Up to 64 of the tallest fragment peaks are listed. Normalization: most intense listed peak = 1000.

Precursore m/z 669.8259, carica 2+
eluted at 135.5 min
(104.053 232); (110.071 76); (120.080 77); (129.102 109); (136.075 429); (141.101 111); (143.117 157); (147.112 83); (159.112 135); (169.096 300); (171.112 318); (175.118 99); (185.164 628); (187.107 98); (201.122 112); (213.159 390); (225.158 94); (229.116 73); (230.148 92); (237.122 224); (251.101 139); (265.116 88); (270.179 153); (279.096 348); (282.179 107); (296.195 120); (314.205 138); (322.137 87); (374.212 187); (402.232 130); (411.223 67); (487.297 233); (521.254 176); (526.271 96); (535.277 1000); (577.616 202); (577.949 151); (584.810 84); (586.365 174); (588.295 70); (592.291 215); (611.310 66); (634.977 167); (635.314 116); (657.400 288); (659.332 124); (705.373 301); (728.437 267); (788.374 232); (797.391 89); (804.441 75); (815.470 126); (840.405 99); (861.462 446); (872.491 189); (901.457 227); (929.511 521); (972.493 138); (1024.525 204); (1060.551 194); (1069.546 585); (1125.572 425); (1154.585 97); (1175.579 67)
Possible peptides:
1. YDMGGSAAVIGAAR: 0.50
2. YDMGGSAAVLGAAR: 0.50
Leucine and isoleucine cannot be told apart here.
Fragment matches under the best match: y1 175.118 | y4 374.212 | y5 487.297 | y6 586.365 | y7 657.400 | y8 728.437 | y9 815.470 | y10 872.491 | y11 929.511 | y12 1060.551 | y13 1175.579 | y13^2+ 588.295 | b2 279.096 | a2 251.101 | int VIG 270.179 | imm(M) 104.053 | imm(Y) 136.075

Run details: The sample: organism: Synechococcus; treatment: cyanophage infection. The protease here was trypsin. The measurements used Q Exactive as the mass spectrometer and HCD for fragmentation.